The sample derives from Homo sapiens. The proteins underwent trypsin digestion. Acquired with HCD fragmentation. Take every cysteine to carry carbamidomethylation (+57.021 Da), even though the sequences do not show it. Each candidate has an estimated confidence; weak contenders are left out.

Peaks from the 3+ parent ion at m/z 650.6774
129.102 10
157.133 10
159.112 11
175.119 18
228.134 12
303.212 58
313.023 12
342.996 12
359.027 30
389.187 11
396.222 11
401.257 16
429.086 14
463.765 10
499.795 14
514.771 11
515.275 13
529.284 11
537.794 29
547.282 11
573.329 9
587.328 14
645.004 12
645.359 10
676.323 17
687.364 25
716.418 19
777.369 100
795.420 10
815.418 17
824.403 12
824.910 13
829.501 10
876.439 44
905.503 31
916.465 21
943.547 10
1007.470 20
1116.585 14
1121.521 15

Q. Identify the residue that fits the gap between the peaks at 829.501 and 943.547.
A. The gap equals 114.046 and corresponds to asparagine (N), which has a residue mass of 114.043.

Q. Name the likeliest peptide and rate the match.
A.
1. FGRKGVAINMVTEEDKR (confident)

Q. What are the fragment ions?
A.
- y1, 175.119
- IN internal, 228.134
- y2, 303.212
- y6++, 389.187
- b9-NH3++, 463.765
- b5-NH3, 529.284
- b10++, 537.794
- y4, 547.282
- b11++, 587.328
- parent-NH3+++, 645.004
- y5, 676.323
- b7, 716.418
- y6, 777.369
- y14++, 795.420
- b15++, 824.403
- b15++ 13C, 824.910
- b8, 829.501
- y7, 876.439
- b9, 943.547
- y8, 1007.470
- y9, 1121.521

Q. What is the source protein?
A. Eukaryotic initiation factor 4A-I (EIF4A1, P60842), residues 366 to 382.